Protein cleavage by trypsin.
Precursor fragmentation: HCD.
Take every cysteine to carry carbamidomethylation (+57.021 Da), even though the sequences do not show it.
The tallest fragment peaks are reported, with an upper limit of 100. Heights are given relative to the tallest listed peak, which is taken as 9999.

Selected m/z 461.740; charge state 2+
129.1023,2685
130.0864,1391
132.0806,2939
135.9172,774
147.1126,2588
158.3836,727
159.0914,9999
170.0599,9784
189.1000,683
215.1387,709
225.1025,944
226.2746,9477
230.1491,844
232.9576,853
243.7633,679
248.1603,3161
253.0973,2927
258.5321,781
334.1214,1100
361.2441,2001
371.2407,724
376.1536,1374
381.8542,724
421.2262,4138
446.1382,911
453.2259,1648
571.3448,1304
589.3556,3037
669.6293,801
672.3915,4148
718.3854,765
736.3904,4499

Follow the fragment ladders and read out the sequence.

For precursor m/z 461.740 and charge 2+: neutral mass 921.465 Da.

In the y series, reading runs from the C-terminus and begins at water plus a proton (19.018):
y1 147.1126: +128.0948 = K
y2 248.1603: +101.0477 = T
y3 361.2441: +113.0838 = L/I
y5 589.3556: +228.1115 = a gap consistent with D + L/I, or E + V, or M + P
y6 736.3904: +147.0348 = M(+15.99)
Step from the last y ion to MH+: 186.08 = W

Sequence with mass gaps: WM[Oxidation][228.1115 Da]LTK. L is written for L/I.

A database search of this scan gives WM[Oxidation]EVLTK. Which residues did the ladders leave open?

228.1115: EV, 228.111 by calculation
Its calculated mass is 921.463 Da, and the precursor gives 921.465.

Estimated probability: 0.99
Fragment ions: y1-18 at 129.1023 | y1-17 at 130.0864 | y1 at 147.1126 | imm. W at 159.0914 | int. LT at 215.1387 | y2-18 at 230.1491 | y2 at 248.1603 | b2 at 334.1214 | y3 at 361.2441 | int. M[Oxidation]EV at 376.1536 | precursor-17(2+) at 453.2259 | y5-18 at 571.3448 | y5 at 589.3556 | y6-64 at 672.3915 | y6-18 at 718.3854 | y6 at 736.3904